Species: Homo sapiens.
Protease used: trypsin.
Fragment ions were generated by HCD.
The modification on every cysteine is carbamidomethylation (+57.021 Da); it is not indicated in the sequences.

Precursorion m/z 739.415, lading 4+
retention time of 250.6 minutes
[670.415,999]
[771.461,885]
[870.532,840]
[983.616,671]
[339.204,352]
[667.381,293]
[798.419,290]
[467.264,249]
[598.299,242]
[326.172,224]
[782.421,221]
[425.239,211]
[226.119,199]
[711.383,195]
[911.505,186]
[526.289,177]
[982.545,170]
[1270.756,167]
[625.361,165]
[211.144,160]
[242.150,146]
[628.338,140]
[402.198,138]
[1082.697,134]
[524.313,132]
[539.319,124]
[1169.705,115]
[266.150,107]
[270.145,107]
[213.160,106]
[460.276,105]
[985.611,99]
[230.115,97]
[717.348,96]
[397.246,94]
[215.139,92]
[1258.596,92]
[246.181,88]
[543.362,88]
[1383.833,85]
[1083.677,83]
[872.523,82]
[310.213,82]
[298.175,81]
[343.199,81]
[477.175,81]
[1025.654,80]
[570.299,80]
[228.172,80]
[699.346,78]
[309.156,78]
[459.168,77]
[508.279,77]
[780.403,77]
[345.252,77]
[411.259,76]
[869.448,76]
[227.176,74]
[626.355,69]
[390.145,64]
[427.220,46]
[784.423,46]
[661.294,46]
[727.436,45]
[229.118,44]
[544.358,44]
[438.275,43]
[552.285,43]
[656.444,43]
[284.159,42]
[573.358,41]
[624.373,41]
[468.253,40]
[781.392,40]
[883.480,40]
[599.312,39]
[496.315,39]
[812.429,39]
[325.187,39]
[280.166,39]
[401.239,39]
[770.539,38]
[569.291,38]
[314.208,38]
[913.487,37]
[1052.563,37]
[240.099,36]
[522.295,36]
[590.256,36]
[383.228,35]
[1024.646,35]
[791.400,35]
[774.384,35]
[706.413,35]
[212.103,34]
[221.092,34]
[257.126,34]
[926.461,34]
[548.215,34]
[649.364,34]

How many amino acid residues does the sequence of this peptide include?
Peptide length = 28 residues.

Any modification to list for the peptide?
No, none to report.

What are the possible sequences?
* VTPLQQMLASCTGAILTSVIVTPLDVVK	99%

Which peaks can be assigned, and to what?
211.144: internal-PL | 212.103: internal-TGA-H2O | 213.160: internal-VI | 215.139: internal-LT | 227.176: internal-IL | 228.172: y2-H2O+ | 229.118: internal-LD | 230.115: internal-TGA | 242.150: internal-LQ | 246.181: y2+ | 257.126: internal-QQ | 280.166: b3-H2O+ | 298.175: b3+ | 314.208: internal-IVT | 326.172: internal-PLD | 339.204: internal-PLQ | 343.199: internal-TGAI | 345.252: y3+ | 390.145: internal-CTGA | 401.239: internal-LTSV | 411.259: b4+ | 425.239: internal-PLDV | 427.220: internal-TPLD | 460.276: y4+ | 467.264: internal-PLQQ | 522.295: b5-NH3+ | 539.319: b5+ | 573.358: y5+ | 598.299: internal-PLQQM | 649.364: b6-H2O+ | 667.381: b6+ | 670.415: y6+ | 711.383: internal-PLQQML | 771.461: y7+ | 780.403: b7-H2O+ | 781.392: b7-NH3+ | 798.419: b7+ | 870.532: y8+ | 911.505: b8+ | 982.545: b9+ | 983.616: y9+ | 1052.563: b10-NH3+ | 1082.697: y10+ | 1169.705: y11+ | 1270.756: y12+ | 1383.833: y13+

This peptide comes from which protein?
Mitochondrial glutathione transporter SLC25A40 (SLC25A40, Q8TBP6), residues 13 to 40.

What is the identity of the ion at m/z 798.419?
m/z 798.419 = b7+; the first 7 residues (VTPLQQM), charge 1+.

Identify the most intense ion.
At m/z 670.415: y6+, corresponding to the last 6 residues (PLDVVK), charge 1+.